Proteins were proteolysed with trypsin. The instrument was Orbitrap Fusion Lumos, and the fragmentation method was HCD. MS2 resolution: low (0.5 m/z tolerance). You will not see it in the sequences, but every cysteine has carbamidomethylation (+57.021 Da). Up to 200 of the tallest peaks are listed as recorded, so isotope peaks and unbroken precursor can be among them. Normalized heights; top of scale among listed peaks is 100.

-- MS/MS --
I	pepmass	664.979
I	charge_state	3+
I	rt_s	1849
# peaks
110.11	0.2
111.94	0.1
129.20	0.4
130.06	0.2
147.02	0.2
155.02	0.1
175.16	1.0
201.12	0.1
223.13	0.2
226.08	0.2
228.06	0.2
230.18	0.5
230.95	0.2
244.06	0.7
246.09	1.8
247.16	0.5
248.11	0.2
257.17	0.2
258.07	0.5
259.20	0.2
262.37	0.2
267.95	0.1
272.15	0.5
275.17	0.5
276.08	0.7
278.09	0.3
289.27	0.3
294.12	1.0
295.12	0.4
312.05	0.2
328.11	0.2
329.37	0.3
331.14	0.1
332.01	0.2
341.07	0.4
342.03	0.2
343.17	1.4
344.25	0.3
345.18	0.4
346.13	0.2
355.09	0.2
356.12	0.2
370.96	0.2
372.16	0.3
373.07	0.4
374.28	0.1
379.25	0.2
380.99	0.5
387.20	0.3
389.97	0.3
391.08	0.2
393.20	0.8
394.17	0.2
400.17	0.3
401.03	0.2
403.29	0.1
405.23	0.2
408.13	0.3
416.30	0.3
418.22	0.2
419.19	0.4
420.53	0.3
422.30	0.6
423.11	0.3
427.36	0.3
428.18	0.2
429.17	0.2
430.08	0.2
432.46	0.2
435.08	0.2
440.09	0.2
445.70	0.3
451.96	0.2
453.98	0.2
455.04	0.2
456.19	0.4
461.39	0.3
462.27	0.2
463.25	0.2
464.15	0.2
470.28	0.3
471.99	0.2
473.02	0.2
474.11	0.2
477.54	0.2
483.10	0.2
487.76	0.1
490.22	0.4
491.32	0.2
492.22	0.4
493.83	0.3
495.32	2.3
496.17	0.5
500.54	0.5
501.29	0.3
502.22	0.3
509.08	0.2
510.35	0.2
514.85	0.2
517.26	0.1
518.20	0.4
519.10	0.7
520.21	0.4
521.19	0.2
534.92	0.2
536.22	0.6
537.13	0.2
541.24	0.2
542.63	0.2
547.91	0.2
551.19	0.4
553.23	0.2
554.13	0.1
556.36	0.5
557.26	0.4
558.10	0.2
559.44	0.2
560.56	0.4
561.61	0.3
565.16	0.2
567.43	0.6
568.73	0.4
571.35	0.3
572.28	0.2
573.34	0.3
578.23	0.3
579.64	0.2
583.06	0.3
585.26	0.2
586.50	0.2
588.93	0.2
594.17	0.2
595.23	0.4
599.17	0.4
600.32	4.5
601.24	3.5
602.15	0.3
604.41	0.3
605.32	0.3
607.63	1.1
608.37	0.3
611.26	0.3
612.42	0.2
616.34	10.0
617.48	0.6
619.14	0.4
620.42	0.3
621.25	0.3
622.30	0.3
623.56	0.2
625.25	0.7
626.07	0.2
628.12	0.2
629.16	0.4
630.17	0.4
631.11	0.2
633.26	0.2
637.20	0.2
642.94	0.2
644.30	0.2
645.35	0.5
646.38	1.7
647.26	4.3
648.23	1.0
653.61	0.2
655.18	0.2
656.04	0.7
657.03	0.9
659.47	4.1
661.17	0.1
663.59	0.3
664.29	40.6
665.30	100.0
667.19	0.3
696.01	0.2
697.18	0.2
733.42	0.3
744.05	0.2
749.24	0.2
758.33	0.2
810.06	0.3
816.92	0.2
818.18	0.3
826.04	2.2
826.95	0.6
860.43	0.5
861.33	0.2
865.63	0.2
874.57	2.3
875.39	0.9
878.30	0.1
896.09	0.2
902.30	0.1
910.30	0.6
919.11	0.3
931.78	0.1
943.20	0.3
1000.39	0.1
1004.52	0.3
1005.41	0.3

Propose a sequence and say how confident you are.
#1 RADGPPASHDGGDRSAAEAR (99%)

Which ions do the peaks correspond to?
b7-H2O+ at 647.26, y10++ at 495.32, y17++ at 826.04, y2+ at 246.09, b3+ at 343.17, b7-H2O+ isotope at 648.23, y1+ at 175.16, y8+ at 875.39, b10+ at 1004.52, b4+ at 400.17, b6+ at 594.17, Imm-H at 110.11

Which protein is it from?
TBC1 domain family member 10B (Tbc1d10b, Q8BHL3), residues 774 to 793.